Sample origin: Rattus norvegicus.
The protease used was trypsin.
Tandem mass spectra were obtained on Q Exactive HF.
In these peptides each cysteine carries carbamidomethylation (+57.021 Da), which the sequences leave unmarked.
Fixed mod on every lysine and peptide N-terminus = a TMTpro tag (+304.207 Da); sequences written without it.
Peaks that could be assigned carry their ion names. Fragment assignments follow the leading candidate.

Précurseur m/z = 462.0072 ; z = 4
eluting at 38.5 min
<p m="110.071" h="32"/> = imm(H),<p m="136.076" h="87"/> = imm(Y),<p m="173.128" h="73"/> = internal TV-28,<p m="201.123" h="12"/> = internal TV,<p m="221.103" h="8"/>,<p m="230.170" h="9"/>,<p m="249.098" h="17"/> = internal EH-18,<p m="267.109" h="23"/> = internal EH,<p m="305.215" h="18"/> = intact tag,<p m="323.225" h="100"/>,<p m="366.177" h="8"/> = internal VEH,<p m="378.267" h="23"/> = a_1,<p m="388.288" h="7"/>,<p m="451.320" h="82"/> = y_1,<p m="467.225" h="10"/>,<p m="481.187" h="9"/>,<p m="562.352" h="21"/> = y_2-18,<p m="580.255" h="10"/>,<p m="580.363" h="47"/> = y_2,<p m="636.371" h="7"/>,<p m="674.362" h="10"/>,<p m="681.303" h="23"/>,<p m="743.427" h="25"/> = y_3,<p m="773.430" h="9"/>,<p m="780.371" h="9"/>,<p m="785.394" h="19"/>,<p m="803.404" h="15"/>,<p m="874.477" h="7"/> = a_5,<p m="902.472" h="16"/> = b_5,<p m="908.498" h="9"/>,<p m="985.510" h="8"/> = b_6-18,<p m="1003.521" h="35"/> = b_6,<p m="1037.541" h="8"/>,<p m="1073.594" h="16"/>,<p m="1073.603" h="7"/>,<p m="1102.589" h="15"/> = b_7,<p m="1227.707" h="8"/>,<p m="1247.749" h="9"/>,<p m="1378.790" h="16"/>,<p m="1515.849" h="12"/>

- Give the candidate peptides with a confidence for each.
  TVEHMTVYEK
Confidence in the match: firm

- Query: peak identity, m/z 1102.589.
  The ion b_7 accounts for m/z 1102.589: the first 7 residues (TVEHMTV), charge 1+.

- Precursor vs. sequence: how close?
  We calculate m/z 462.0073, so the error is -0.1 ppm.

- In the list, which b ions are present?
  b5, b6 and b7.